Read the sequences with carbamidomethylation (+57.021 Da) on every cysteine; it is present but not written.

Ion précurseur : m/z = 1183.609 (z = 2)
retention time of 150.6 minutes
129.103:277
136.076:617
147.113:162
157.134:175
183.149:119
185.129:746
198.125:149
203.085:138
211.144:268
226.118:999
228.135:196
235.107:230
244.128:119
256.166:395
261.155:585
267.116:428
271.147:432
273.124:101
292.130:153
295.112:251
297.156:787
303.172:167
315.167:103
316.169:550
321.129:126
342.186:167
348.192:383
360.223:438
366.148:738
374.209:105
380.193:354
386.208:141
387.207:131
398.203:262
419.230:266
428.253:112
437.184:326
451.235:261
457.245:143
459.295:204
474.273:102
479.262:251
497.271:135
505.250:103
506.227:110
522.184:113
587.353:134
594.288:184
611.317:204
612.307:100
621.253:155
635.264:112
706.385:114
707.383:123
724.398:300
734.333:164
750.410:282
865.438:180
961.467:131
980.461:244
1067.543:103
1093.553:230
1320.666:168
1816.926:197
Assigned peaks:
  297.156 int APQ
  185.129 b2
  366.148 int AMY
  136.076 imm. Y
  261.155 y2
  316.169 b3
  360.223 y3
  437.184 int AMYA
  750.410 y6
  129.103 y1-H2O
  398.203 int PQAT
  980.461 y8
  1093.553 y9
  459.295 y4
  611.317 int PQATVN
  1816.926 y16
  865.438 y7
  157.134 a2
  1320.666 y11
  147.113 y1
  497.271 int PQATV
  587.353 y5
  244.128 y2-NH3
  522.184 int DDYQ
  428.253 int TVNI
  506.227 int DYQV
  315.167 int TVN
Peptide: LAMYAPQATVNIIDDYQVVNK
Certainty: 0.98
Other contenders: none
Modified residues: none
Molecular formula: C106H168N26O33S
Calculated mass: 2365.1988 Da
Intensity explained: 50%
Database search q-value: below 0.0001
Protein match: Aspartate carbamoyltransferase regulatory chain (pyrI, B4F2M1)
Residues: 74-94
Precursor neutral mass: 2365.203 Da
Order not shown by the fragments: L1-A2, Y4-A5, P6-V10, N11-I12

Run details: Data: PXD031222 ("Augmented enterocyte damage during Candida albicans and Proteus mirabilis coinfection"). Organisms in this study: Candida albicans and Proteus mirabilis HI4320. Sample details: strain: HI4320; medium: KBM cell culture medium; treatment: none (unconditioned medium); time: 5 h. Digested with trypsin. The experiment used Q Exactive HF as its mass spectrometer.